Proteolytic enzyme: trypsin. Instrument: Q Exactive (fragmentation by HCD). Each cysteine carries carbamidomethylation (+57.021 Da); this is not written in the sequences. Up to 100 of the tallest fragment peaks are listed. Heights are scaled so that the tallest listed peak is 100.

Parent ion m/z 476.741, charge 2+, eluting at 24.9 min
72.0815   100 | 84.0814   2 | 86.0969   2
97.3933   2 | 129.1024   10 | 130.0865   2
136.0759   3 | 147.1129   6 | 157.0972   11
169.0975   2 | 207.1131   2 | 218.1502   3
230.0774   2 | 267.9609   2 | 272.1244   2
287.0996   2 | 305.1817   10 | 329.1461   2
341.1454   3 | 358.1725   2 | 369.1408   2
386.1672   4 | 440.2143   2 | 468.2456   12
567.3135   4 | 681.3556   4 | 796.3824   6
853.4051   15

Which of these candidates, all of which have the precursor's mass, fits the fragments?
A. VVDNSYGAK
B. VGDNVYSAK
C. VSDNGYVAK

VGDNVYSAK, listed as B. The counts of b and y ions that match are 3 for A, 11 for B and 3 for C.

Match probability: 0.99
Fragment assignments: y1 = 147.1129 | y2 = 218.1502 | y3 = 305.1817 | y4 = 468.2456 | y5 = 567.3135 | y6 = 681.3556 | y7 = 796.3824 | y8 = 853.4051 | b2 = 157.0972 | b3 = 272.1244 | b4 = 386.1672 | y1-NH3 = 130.0865 | b4-NH3 = 369.1408 | a2 = 129.1024 | a4 = 358.1725 | internal DN = 230.0774 | internal GDN = 287.0996 | internal DNV = 329.1461 | immonium V = 72.0815 | immonium K-NH3 = 84.0814 | immonium Y = 136.0759